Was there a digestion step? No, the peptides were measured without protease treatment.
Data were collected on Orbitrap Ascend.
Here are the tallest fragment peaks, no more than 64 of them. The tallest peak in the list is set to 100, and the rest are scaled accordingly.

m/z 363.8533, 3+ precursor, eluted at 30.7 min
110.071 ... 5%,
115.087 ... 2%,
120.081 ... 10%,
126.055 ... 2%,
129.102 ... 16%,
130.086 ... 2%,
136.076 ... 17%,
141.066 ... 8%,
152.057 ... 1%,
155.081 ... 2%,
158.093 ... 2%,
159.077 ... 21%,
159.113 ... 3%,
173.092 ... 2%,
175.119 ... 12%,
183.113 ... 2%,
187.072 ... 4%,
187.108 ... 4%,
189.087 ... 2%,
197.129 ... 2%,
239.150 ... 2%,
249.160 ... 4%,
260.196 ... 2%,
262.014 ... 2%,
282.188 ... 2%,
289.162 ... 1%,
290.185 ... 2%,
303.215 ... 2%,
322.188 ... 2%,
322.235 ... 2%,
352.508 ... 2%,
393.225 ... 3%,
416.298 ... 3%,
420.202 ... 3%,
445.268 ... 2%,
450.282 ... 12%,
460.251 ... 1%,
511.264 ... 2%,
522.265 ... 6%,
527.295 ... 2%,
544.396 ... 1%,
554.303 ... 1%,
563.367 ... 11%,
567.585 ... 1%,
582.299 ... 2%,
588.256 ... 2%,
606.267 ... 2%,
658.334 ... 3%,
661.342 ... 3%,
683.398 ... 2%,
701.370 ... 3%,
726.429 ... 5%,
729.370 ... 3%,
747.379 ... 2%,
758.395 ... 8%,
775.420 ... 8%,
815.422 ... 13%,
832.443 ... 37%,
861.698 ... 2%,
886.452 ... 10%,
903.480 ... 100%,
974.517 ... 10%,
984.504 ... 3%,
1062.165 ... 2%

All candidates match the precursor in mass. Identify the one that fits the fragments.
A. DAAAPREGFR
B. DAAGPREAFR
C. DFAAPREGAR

Answer: B (DAAGPREAFR). Ion types: b and y; matched: 7 for A, 9 for B and 3 for C.

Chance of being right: 99%
Marked peaks: 120.081: immonium F, 155.081: int(GP), 158.093: y(1)-17, 159.077: a(2), 175.119: y(1), 187.072: b(2), 322.188: y(2), 393.225: y(3), 522.265: y(4), 661.342: y(5)-17, 758.395: y(6)-17, 775.420: y(6), 815.422: y(7)-17, 832.443: y(7), 886.452: y(8)-17, 903.480: y(8), 974.517: y(9)